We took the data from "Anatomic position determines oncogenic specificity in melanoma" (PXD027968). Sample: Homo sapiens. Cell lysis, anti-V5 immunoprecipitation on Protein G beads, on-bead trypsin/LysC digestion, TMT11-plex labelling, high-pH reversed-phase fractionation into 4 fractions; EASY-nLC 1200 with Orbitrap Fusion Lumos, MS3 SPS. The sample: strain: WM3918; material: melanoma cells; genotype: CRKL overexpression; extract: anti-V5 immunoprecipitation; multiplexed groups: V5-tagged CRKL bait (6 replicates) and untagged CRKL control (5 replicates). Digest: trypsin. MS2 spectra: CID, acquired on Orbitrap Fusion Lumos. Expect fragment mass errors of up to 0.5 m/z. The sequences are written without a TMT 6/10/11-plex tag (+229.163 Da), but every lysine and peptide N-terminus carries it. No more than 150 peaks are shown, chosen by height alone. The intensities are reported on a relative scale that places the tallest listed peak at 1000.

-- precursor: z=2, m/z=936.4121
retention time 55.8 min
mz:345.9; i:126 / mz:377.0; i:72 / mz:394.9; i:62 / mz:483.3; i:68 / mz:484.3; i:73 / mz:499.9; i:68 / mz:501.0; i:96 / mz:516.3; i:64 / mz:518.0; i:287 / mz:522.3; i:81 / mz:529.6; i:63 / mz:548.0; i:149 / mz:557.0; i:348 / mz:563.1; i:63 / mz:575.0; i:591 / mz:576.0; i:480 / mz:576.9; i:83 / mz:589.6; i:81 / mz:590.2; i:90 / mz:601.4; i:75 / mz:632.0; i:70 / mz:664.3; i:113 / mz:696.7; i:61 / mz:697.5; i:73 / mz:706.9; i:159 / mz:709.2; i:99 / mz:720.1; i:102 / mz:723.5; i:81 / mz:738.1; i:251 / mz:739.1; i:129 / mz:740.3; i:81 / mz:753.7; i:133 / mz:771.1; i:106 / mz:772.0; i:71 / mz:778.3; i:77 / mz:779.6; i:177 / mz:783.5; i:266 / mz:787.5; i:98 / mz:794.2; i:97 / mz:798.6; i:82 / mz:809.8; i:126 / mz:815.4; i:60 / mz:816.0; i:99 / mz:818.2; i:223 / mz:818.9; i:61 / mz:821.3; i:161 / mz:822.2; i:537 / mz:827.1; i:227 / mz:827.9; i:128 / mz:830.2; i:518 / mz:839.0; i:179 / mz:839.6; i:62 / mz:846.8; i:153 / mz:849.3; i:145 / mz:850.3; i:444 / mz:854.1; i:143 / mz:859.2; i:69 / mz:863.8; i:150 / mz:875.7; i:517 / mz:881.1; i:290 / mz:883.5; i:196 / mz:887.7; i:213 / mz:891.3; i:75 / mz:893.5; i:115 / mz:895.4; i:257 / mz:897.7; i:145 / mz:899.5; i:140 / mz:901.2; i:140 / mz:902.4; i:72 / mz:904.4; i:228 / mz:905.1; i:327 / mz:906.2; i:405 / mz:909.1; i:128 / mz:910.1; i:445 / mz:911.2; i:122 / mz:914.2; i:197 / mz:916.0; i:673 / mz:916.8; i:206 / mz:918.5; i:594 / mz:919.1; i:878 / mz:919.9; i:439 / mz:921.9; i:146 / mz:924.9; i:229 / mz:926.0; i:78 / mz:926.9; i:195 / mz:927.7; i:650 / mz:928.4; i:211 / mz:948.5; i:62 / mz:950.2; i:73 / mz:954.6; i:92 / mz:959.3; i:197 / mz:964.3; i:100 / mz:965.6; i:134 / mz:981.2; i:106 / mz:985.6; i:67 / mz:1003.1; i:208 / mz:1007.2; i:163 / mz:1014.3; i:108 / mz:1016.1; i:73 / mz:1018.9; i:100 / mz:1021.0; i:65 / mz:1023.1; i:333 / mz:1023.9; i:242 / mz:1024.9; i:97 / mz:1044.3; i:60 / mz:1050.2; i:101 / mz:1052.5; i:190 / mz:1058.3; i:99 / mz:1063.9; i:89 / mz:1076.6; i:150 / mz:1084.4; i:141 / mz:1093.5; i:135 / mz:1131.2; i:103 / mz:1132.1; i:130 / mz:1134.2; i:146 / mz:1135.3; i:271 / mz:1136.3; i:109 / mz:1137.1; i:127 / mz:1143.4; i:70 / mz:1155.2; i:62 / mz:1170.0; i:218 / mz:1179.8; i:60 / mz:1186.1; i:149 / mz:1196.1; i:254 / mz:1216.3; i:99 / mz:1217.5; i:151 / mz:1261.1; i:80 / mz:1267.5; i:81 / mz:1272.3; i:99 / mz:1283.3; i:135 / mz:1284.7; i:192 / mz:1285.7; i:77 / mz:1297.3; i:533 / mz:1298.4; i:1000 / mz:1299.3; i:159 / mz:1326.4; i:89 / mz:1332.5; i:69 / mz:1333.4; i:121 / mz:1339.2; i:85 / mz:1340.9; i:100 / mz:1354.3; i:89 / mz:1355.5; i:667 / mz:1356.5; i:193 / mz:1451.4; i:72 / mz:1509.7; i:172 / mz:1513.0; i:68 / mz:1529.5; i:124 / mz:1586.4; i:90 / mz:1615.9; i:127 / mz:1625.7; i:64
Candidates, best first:
#1 NMGGPYGGGNYGPGGSGGS, near certain, 99%
Modifications: only the fixed ones
Precursor error: -0.6 ppm
Source protein: Heterogeneous nuclear ribonucleoproteins A2/B1 (HNRNPA2B1, P22626)
Taxon: Homo sapiens
Cleavage: one end was not made by the enzyme
Residues the ladder does not order: N1-G4, G9-N10, G14-S19
Fragment assignments: y5-H2O+ at 345.9, y7-H2O+ at 499.9, y7+ at 518.0, y8-H2O+ at 557.0, y8+ at 575.0, y9+ at 738.1, y9+ iso1 at 739.1, a6+ at 821.3, b6+ at 849.3, b7+ at 906.2, y11+ at 909.1, y13+ at 1023.1, y14+ at 1186.1, y15+ at 1283.3, b11+ at 1297.3, b13+ at 1451.4